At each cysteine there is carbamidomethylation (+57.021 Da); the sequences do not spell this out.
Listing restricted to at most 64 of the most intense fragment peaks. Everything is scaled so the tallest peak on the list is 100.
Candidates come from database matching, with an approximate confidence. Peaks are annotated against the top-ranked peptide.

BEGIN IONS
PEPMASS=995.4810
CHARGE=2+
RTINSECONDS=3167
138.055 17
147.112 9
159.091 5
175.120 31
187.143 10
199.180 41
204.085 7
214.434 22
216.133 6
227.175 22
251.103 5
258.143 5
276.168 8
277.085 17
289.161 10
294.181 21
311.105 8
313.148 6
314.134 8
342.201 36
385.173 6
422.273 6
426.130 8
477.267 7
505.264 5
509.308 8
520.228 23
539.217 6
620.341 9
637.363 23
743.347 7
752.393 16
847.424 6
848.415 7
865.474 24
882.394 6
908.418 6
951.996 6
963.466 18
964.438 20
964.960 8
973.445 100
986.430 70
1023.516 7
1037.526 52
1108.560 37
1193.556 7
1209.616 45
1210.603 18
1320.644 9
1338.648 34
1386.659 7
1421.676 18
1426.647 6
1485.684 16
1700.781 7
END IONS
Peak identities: y1 at 147.112, a2 at 199.180, internal SK at 216.133, b2 at 227.175, y2-H2O at 276.168, internal M[Oxidation]E at 277.085, y2 at 294.181, internal YM[Oxidation] at 311.105, b3 at 342.201, y3 at 422.273, internal DYM[Oxidation] at 426.130, a4 at 477.267, b4 at 505.264, y4 at 509.308, internal IDYM[Oxidation] at 539.217, y5-NH3 at 620.341, y5 at 637.363, y13²⁺ at 743.347, y6 at 752.393, y7 at 865.474, b7 at 882.394, y8-NH3 at 963.466, y9 at 1037.526, y10 at 1108.560, y11 at 1209.616, y12-H2O at 1320.644, y12 at 1338.648, y13 at 1485.684
Putative peptide: LIDYM[Oxidation]ETAGDIDQSKFK
Estimated probability: 0.99
Alternatives: none found
Mods: oxidation on M5
Chemical formula: C87H136N20O31S
Explained intensity: 53%
Bond coverage: 14 of 16
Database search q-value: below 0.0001
Measured neutral mass: 1988.947 Da

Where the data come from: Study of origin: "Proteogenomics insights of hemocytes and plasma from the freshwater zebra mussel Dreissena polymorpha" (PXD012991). The sample was prepared from Dreissena polymorpha. Digestion enzyme: trypsin. Data acquired on Q Exactive.